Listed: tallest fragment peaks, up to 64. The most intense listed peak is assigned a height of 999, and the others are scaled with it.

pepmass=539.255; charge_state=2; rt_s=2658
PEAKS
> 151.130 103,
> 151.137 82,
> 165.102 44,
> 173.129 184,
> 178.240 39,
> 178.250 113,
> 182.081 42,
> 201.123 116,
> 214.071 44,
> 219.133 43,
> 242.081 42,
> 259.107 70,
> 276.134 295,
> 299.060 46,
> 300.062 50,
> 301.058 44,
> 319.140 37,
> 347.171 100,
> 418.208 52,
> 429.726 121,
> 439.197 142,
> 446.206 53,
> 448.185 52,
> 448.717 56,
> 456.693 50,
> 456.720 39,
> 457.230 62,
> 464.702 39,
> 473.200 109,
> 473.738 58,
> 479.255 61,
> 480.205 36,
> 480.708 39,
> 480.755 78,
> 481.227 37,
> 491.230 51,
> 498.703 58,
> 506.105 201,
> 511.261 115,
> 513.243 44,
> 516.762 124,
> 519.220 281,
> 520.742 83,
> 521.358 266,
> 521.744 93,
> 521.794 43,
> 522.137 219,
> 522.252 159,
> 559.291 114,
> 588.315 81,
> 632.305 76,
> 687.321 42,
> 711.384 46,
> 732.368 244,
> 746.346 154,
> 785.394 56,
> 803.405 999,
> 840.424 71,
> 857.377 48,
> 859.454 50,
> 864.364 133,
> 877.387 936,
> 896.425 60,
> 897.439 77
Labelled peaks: y1 +Y at 182.081, y2 +H at 319.140, y3 +E at 448.185, y4 +A at 519.220, y5 +I at 632.305, y6 +N at 746.346, y7 +M at 877.387, y7++ at 439.197, b2 +TV at 201.123, b4 +MN at 446.206, b5 +I at 559.291, b8 +AEH at 896.425, b8++ at 448.717, a2 at 173.129
Sequence: TVMNIAEHY, 99%
Modifications: none; Formula: C47H72N12O15S; Calculated mass: 1076.4961 Da; Share of listed intensity explained: 31%; Protein match: Eukaryotic translation initiation factor 3 subunit B (EIF3B, P55884); Protein positions: 644-652; Precursor neutral mass: 1076.495 Da; Stretches of unproven order: T1-V2

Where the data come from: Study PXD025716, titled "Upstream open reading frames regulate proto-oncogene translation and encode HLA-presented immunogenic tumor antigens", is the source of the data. The sample was sourced from Homo sapiens. Conditions of this sample: material: CD34-enriched hematopoietic progenitor cells from mobilized blood; clinical group: benign (no hematological malignancy); extract: HLA class I peptides (W6/32 immunoaffinity); method: nano-LC-MS/MS, Orbitrap Fusion Lumos, CID, positive. Enzyme field: none; sample not digested. Which fragmentation method? CID.